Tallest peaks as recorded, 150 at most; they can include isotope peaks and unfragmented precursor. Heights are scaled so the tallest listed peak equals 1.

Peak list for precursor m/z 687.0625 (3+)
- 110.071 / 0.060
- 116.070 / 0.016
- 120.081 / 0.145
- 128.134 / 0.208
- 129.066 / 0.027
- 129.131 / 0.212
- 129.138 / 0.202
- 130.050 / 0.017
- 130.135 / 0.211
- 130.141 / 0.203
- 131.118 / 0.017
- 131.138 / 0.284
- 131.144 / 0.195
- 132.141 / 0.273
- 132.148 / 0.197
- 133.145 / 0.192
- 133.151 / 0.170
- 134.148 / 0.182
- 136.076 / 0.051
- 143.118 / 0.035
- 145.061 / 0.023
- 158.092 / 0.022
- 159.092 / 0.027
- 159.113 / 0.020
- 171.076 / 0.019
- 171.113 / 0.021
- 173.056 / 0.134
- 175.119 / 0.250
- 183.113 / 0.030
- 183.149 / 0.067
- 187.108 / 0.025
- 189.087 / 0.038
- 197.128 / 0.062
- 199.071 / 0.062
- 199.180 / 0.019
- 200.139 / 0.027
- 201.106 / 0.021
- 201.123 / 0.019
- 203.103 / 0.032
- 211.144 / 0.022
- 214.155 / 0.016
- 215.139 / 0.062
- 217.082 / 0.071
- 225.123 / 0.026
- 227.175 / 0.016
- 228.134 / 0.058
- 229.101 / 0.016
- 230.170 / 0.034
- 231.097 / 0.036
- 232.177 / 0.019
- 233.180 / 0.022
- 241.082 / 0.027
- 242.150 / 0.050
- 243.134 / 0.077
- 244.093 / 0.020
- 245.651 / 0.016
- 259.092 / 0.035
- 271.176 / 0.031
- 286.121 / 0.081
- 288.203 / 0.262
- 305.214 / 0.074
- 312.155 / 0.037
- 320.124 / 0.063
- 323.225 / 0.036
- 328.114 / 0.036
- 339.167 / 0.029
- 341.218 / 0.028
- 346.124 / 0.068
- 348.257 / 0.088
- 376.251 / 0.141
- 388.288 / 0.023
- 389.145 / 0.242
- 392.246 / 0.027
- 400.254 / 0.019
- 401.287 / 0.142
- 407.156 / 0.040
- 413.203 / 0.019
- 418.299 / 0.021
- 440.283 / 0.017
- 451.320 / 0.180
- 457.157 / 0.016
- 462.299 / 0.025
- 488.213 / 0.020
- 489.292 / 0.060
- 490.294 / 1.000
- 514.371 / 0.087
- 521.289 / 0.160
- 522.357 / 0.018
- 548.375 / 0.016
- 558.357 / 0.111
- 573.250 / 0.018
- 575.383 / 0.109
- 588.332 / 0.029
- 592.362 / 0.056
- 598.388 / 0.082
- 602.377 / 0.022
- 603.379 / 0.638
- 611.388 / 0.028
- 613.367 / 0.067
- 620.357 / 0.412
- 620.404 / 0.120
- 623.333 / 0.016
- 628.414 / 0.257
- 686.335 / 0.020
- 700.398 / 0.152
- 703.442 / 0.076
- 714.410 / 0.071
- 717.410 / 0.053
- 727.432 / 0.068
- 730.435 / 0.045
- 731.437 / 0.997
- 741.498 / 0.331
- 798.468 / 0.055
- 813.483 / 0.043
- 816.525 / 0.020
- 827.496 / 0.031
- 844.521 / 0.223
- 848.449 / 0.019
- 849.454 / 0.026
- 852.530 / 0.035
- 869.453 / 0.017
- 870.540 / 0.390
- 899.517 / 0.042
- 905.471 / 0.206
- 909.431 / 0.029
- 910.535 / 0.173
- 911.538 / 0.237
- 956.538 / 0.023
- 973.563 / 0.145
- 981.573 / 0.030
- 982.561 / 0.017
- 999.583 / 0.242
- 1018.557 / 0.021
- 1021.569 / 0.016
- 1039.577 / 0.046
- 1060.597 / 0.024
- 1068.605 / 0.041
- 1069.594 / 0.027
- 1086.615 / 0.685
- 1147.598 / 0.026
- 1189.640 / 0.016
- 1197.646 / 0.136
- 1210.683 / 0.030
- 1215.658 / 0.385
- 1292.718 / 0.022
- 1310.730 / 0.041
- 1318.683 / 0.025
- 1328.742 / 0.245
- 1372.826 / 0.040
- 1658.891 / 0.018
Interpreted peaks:
* 175.119 = y1 +R
* 288.203 = y2 +I
* 401.287 = y3 +L
* 514.371 = y4 +I
* 628.414 = y5 +N
* 741.498 = y6 +L
* 870.540 = y7 +E
* 999.583 = y8 +E
* 1086.615 = y9 +S
* 1215.658 = y10 +E
* 1328.742 = y11 +L
* 376.251 = b1 +(tmtpro)-A
* 490.294 = b2 +N
* 603.379 = b3 +L
* 731.437 = b4 +Q
* 844.521 = b5 +L
* 973.563 = b6 +E
* 1060.597 = b7 +S
* 1189.640 = b8 +E
* 1318.683 = b9 +E
* 1658.891 = b12 +LNI
* 158.092 = y1-NH3
* 271.176 = y2-NH3
* 611.388 = y5-NH3
* 852.530 = y7-H2O
* 981.573 = y8-H2O
* 982.561 = y8-NH3
* 1068.605 = y9-H2O
* 1069.594 = y9-NH3
* 1197.646 = y10-H2O
* 1310.730 = y11-H2O
* 714.410 = b4-NH3
* 827.496 = b5-NH3
* 956.538 = b6-NH3
* 348.257 = a1
* 462.299 = a2
* 575.383 = a3
* 703.442 = a4
* 816.525 = a5
* 189.087 = internal-ES-CO
* 199.071 = internal-ES-H2O
* 199.180 = internal-IL-CO
* 200.139 = internal-NL-CO
* 214.155 = internal-LQ-CO
* 215.139 = internal-LE-CO
* 217.082 = internal-ES
* 225.123 = internal-LE-H2O
* 227.175 = internal-IL
* 228.134 = internal-NL
* 231.097 = internal-EE-CO
* 241.082 = internal-EE-H2O
* 242.150 = internal-LQ
* 243.134 = internal-LE
* 259.092 = internal-EE
* 328.114 = internal-ESE-H2O
* 341.218 = internal-LNI
* 346.124 = internal-ESE
* 305.214 = tag ion
* 128.134 = reporter
* 129.131 = reporter
* 129.138 = reporter
* 130.135 = reporter
* 130.141 = reporter
* 131.138 = reporter
* 131.144 = reporter
* 132.141 = reporter
* 132.148 = reporter
* 133.145 = reporter
* 133.151 = reporter
* 134.148 = reporter
Peptide matches:
1. (tmtpro)-ANLQLESEELNILIR - 99%
Modified residues: a TMTpro tag on the N-terminus
Molecular formula: C84[13C]7H156N22[15N]2O29
Matched intensity: 71%
Backbone bonds with an ion: 14 of 14
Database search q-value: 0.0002

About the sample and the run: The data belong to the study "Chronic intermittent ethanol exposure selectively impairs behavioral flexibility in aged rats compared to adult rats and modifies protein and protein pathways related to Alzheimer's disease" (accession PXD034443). The sample comes from Rattus norvegicus. Conditions of this sample: material: hippocampus; time: aged (70 weeks old at start); tmt mix: ethanol gavage and water gavage rats; fraction: 23. The peptides come from proteins digested with trypsin. Data were collected on Q Exactive HF.